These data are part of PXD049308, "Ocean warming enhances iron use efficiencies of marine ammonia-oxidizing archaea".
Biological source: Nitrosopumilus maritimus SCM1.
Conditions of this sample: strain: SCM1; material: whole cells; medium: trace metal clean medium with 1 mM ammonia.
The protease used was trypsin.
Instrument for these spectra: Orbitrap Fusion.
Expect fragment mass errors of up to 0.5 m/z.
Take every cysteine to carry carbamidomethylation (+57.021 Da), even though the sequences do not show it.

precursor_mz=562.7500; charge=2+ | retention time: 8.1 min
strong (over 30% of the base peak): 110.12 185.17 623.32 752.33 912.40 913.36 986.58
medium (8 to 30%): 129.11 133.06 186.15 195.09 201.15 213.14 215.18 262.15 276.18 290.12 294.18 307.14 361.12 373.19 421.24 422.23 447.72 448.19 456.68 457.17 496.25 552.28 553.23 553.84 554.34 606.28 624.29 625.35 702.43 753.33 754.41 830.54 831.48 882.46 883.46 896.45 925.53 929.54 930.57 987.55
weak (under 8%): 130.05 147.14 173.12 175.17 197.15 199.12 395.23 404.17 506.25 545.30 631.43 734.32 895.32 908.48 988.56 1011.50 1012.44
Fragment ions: y1 = 147.14 | y2 = 307.14 | y3 = 421.24 | y4 = 552.28 | y5 = 623.32 | y6 = 752.33 | y7 = 912.40 | y7²⁺ = 456.68 | y8 = 1011.50 | y8²⁺ = 506.25 | b2 = 213.14 | b3 = 373.19 | y1-H2O = 129.11 | y2-NH3 = 290.12 | y3-NH3 = 404.17 | y5-NH3 = 606.28 | y6-H2O = 734.32 | y7-NH3 = 895.32 | a2 = 185.17 | a5 = 545.30 | precursor-H2O²⁺ = 553.84 | y5 13C = 624.29 | y6 13C = 753.33 | y7 13C = 913.36
Match: LVCEAMNCK 99%
Share of listed intensity explained: 51% | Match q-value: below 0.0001 | From protein: 1-(5-phosphoribosyl)-5-amino-4-imidazole-carboxylate (AIR) carboxylase (Nmar_0337, A9A449) | Location: 141-149 | Species: Nitrosopumilus maritimus | Observed mass: 1123.485 Da